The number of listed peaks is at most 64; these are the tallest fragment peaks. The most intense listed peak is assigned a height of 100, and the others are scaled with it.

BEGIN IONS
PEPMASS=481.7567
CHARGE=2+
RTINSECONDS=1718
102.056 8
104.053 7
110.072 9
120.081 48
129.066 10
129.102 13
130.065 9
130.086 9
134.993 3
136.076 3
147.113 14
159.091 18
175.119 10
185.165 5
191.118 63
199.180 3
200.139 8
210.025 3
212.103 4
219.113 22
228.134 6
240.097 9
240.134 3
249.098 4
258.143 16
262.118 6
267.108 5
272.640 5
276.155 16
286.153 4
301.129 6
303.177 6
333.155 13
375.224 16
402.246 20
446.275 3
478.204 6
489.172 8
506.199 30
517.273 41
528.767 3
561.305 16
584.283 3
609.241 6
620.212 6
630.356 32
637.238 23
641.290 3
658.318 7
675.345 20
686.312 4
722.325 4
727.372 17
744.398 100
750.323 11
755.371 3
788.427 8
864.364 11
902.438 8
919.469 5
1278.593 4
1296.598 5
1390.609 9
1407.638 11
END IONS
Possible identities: {"AFNLDVQR": 0.99}
Modifications: none; Mass error: +0.7 ppm; Residues whose order the peaks leave open: A1-F2
Fragment assignments:
120.08	imm F
175.12	y1
191.12	a2
200.14	internal NL-CO
219.11	b2
228.13	internal NL
262.12	internal FN
286.15	y2-NH3
303.18	y2
333.16	b3
402.25	y3
517.27	y4
630.36	y5
727.37	y6-NH3
744.40	y6

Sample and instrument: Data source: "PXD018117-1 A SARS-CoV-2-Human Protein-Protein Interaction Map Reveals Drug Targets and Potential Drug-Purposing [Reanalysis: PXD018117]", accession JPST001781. Digestion enzyme: trypsin. Measured on Q Exactive Plus.